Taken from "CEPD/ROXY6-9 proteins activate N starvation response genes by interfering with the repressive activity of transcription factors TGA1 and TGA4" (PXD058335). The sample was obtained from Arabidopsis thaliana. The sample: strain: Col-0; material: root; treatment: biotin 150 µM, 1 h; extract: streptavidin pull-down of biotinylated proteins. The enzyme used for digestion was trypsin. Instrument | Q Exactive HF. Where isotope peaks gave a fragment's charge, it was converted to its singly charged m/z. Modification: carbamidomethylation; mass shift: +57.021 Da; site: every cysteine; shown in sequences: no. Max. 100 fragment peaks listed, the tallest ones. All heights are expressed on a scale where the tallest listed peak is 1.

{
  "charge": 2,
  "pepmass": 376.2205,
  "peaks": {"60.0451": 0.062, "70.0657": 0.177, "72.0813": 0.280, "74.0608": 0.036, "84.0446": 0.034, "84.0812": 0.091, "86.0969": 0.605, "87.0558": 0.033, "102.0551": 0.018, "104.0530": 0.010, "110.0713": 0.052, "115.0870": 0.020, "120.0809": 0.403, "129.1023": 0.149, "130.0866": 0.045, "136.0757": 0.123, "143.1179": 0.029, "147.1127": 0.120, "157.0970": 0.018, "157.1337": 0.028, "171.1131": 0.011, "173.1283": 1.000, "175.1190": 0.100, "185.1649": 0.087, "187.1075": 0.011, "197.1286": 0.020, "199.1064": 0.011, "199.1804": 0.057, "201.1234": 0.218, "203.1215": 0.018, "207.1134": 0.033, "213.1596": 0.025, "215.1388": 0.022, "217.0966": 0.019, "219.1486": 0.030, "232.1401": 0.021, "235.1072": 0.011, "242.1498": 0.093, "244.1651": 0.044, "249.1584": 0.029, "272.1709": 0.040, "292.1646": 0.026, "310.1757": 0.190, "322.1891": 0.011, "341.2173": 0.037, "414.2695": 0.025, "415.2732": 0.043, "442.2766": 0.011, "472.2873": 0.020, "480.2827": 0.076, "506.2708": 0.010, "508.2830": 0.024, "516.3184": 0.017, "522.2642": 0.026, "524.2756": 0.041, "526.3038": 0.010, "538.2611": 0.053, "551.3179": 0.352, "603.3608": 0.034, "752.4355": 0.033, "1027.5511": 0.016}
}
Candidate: SLAGIYK
Probability correct: 0.45
Also possible: SLAGLYK (confidence 0.45)
These differ only by I and L, which have the same mass.
Precursor neutral mass: 750.426 Da
Fragment annotation for the first candidate: 147.1127: y1 | 310.1757: y2 | 480.2827: y4 | 551.3179: y5 | 201.1234: b2 | 129.1023: y1-H2O | 130.0866: y1-NH3 | 292.1646: y2-H2O | 60.0451: a1 | 173.1283: a2 | 244.1651: a3 | 143.1179: int. GI-CO | 171.1131: int. GI | 242.1498: int. LAG | 84.0812: imm(K-NH3) | 86.0969: imm(L/I) | 136.0757: imm(Y)